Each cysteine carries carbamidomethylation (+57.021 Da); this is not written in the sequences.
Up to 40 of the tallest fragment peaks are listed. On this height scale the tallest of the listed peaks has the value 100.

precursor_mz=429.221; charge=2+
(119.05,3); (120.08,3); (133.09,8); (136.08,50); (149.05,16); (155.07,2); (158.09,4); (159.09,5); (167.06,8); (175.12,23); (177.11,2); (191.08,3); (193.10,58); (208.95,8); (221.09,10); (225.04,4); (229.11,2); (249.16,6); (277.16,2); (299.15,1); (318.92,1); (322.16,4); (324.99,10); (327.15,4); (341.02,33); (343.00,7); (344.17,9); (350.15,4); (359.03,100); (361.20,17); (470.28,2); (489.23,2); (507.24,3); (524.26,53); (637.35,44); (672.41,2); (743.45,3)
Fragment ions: 175.12 y1 +R; 361.20 y2 +W; 524.26 y3 +Y; 637.35 y4 +I; 221.09 b2 +GY; 158.09 y1-NH3; 344.17 y2-NH3; 507.24 y3-NH3; 193.10 a2; 249.16 int. YI-CO; 277.16 int. YI; 322.16 int. YW-CO; 350.15 int. YW; 136.08 imm. Y; 159.09 imm. W
Best hit: GYIYWR [0.95]
PTMs: none | Molecular formula: C43H56N10O9 | Theoretical neutral mass: 856.4232 Da | Share of listed intensity explained: 57% | Cleavages seen: 4 of 5 | Precursor neutral mass: 856.427 Da | Order not shown by the fragments: G1-Y2

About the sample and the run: The sample analysed here came from Homo sapiens. Proteolytic enzyme: trypsin. The fragments were produced by HCD.